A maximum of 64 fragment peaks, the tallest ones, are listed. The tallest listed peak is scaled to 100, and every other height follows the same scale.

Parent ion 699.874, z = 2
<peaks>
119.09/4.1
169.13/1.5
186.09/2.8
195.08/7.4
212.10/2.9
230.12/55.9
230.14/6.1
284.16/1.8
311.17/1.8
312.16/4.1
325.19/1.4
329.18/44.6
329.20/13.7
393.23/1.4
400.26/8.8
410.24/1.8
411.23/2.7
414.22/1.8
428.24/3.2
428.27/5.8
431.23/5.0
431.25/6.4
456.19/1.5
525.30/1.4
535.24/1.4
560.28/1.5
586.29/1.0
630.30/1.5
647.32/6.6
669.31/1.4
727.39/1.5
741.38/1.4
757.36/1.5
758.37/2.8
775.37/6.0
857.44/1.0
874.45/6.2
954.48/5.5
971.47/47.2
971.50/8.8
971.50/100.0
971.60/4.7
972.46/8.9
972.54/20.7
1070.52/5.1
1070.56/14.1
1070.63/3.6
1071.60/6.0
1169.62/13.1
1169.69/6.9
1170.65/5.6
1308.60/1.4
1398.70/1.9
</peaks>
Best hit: TQVVPVQSEGAQR
How sure: secure, 99%
PTMs: none
Elemental formula: C58H99N19O21
Backbone bonds with an ion: 8 of 12
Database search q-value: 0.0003
Neutral mass: 1397.733 Da
What each peak is:
431.23 y4
560.28 y5
647.32 y6
775.37 y7
874.45 y8
971.50 y9
1070.56 y10
1169.62 y11
230.12 b2
329.18 b3
428.24 b4
525.30 b5
414.22 y4-NH3
630.30 y6-NH3
757.36 y7-H2O
758.37 y7-NH3
857.44 y8-NH3
954.48 y9-NH3
212.10 b2-H2O
311.17 b3-H2O
312.16 b3-NH3
410.24 b4-H2O
411.23 b4-NH3
400.26 a4
325.19 internal PVQ
1170.65 y11 13C

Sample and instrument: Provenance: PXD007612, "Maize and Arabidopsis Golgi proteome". Species in the dataset: Arabidopsis thaliana and Zea mays. Digestion: trypsin. Measured on TripleTOF 5600.